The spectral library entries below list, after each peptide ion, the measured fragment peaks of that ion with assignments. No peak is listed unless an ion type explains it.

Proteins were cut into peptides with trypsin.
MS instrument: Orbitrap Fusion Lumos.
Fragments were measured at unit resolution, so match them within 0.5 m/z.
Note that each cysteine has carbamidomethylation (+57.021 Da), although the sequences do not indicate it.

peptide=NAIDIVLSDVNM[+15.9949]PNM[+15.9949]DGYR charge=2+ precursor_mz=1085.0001
<peaks>
136.14 (16) = immonium Y
158.17 (21) = a(2) or y(1)-NH3
175.19 (38) = y(1)
186.19 (39) = b(2)
299.27 (37) = b(3)
386.21 (16) = a(4)
395.24 (51) = y(3)
397.23 (16) = b(4)-NH3
414.27 (100) = b(4)
492.29 (15) = y(4)-H2O
499.31 (23) = a(5)
510.24 (22) = y(4)
527.45 (35) = b(5)
528.26 (13) = b(5) M+1
626.39 (34) = b(6)
868.41 (56) = y(7)
</peaks>
P(correct): 0.99

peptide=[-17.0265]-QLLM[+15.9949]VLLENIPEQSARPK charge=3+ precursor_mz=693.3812
<peaks>
197.20 (13) = a(2)
227.20 (13) = y(2)-NH3
244.14 (18) = y(2)
338.25 (35) = b(3)
456.87 (51) = y(8)++
485.28 (47) = b(4)
486.25 (9) = b(4) M+1
556.35 (10) = a(5)
558.33 (12) = y(5)
570.35 (7) = y(10)++
584.33 (20) = b(5)
632.28 (7) = b(11)++
634.90 (13) = y(11)++
686.38 (11) = y(6)
748.00 (33) = y(13)++
788.40 (7) = y(14)-H2O++
797.49 (32) = y(14)++
815.43 (8) = y(7)
871.02 (13) = y(15)++
912.49 (100) = y(8)
913.42 (15) = y(8) M+1
</peaks>
P(correct): 0.99

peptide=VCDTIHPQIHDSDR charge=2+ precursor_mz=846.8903
<peaks>
110.19 (16) = immonium H
175.22 (19) = y(1)
232.13 (3) = a(2)
260.16 (12) = b(2)
359.16 (6) = y(3)-H2O
375.22 (11) = b(3)
377.21 (31) = y(3)
378.25 (2) = y(3) M+1
458.17 (16) = b(4)-H2O
476.21 (23) = b(4)
477.19 (2) = b(4) M+1
484.30 (7) = y(8)++
492.18 (6) = y(4)
552.92 (18) = y(9)++
561.34 (7) = a(5)
571.22 (7) = b(5)-H2O
589.23 (7) = b(5)
629.28 (10) = y(5)
659.92 (6) = y(11)++
698.34 (13) = a(6)
717.39 (3) = y(12)++
726.37 (16) = b(6)
727.38 (4) = b(6) M+1
742.42 (5) = y(6)
797.44 (5) = y(13)++
870.44 (5) = y(7)
949.50 (3) = y(8)-H2O
950.46 (5) = y(8)-NH3
951.47 (4) = b(8)
967.48 (100) = y(8)
968.47 (15) = y(8) M+1
1064.68 (2) = b(9)
1086.56 (3) = y(9)-H2O
1104.53 (22) = y(9)
1105.43 (5) = y(9) M+1
</peaks>
P(correct): 0.99